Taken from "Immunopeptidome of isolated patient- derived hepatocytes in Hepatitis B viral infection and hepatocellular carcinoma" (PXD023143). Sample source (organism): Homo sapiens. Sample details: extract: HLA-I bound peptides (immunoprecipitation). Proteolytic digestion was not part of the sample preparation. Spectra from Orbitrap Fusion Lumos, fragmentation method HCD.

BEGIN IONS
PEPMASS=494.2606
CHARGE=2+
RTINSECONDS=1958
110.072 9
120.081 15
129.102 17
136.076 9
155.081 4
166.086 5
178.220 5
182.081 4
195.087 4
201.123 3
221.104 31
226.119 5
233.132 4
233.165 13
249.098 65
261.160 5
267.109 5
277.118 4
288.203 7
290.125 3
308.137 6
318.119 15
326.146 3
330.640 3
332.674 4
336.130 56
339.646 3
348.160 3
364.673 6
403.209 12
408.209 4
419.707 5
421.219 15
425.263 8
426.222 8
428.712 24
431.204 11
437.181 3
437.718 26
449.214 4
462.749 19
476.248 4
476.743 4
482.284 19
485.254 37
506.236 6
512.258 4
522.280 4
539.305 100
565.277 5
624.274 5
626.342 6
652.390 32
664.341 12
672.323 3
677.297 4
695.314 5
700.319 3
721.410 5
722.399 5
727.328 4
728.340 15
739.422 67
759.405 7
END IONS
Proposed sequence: [-17.0265]-QHSLGGHRL (prob. 99%)
Chemical formula: C42H66N16O12; Theoretical neutral mass: 986.5046 Da; Precursor mass error: +2.1 ppm; Intensity explained: 68%; Protein match: Speckle targeted PIP5K1A-regulated poly(A) polymerase (TUT1, Q9H6E5); Residues: 113-121; Measured neutral mass: 986.507 Da
Marked peaks: imm(H) at 110.07 | int(GH) at 195.09 | int(SL) at 201.12 | a2 at 221.10 | y4-NH3^2 at 233.13 | b2 at 249.10 | y2 at 288.20 | a3 at 308.14 | b3-H2O at 318.12 | b3 at 336.13 | int(GGHR) at 408.21 | b8-H2O^2 at 419.71 | a4 at 421.22 | y3 at 425.26 | b8^2 at 428.71 | b4-H2O at 431.20 | b4 at 449.21 | y4 at 482.28 | p-H2O^2 at 485.25 | b5 at 506.24 | y5-NH3 at 522.28 | y5 at 539.31 | y6 at 652.39 | a7 at 672.32 | b7 at 700.32 | y7-H2O at 721.41 | y7-NH3 at 722.40 | y7 at 739.42